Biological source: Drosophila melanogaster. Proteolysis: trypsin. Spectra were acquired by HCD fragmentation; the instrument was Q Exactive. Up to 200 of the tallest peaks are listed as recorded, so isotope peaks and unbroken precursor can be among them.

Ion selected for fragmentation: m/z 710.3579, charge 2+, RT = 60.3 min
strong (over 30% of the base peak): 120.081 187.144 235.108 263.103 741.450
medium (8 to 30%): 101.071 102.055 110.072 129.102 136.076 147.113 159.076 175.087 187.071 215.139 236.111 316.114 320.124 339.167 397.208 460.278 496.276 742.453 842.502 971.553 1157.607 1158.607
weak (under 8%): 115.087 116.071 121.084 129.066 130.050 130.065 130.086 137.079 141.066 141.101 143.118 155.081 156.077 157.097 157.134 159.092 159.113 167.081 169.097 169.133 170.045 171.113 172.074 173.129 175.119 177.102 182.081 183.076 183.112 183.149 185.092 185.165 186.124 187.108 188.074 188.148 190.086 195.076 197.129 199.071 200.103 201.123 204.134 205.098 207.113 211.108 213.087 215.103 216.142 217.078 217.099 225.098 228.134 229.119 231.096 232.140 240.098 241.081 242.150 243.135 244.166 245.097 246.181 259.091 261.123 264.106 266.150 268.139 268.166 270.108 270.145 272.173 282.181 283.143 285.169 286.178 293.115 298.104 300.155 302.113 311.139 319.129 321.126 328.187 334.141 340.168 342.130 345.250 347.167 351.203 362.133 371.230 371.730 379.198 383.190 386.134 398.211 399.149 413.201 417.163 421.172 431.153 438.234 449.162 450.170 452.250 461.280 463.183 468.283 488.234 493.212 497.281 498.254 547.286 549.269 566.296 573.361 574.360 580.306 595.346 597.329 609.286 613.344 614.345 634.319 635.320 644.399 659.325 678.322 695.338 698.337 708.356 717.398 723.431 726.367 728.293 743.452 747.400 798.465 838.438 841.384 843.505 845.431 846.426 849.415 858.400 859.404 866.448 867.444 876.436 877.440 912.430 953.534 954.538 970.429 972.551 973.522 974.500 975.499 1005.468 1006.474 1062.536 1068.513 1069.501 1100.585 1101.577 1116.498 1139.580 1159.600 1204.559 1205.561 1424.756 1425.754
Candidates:
1. DFGEETPALDVVK (0.90)
Elemental formula: C63H98N14O23 | Calculated monoisotopic mass: 1418.6929 Da | Mass error: +5.9 ppm | Share of listed intensity explained: 56% | Bonds covered: 11 of 12 | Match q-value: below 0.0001 | Protein match: Small ribosomal subunit protein eS12 (RpS12, P80455) | Location: 120-132 | Measured neutral mass: 1418.701 Da | Order taken from the database: D1-F2
Assigned peaks: y1+ (147.11); y2+ (246.18); y3+ (345.25); y4+ (460.28); y5+ (573.36); y6+ (644.40); y7+ (741.45); y7++ (371.23); y8+ (842.50); y10+ (1100.59); y11+ (1157.61); b2+ (263.10); b3+ (320.12); b4+ (449.16); y1-H2O+ (129.10); y1-NH3+ (130.09); y9-H2O+ (953.53); b3-H2O+ (302.11); b4-H2O+ (431.15); a2+ (235.11); a4+ (421.17); int(PA-CO) (141.10); int(GE-CO) (159.08); int(PA) (169.10); int(FG-CO) (177.10); int(GE) (187.07); int(DV-CO) (187.11); int(LD-CO) (201.12); int(FG) (205.10); int(ET-H2O) (213.09); int(DV) (215.10); int(LD) (229.12); int(ET) (231.10); int(EE-H2O) (241.08); int(EE) (259.09); int(TPA) (270.15); int(PAL) (282.18); int(GEE-H2O) (298.10); int(ALD) (300.16); int(GEE) (316.11); int(LDV) (328.19); int(FGE) (334.14); int(PALD) (397.21); int(GEET) (417.16); int(FGEE) (463.18); int(PALDV) (496.28); int(PALDVV) (595.35); immonium E (102.06); immonium F (120.08); immonium F iso1 (121.08); int(GE) iso1 (188.07); a2+ iso1 (236.11); b2+ iso1 (264.11); b3+ iso1 (321.13); y7++ iso1 (371.73); int(PALD) iso1 (398.21); b4+ iso1 (450.17); y4+ iso1 (461.28); int(PALDV) iso1 (497.28); y5+ iso1 (574.36); y7+ iso1 (742.45); y7+ iso2 (743.45); y8+ iso1 (843.51); y9-H2O+ iso1 (954.54); y11+ iso1 (1158.61); y11+ iso2 (1159.60)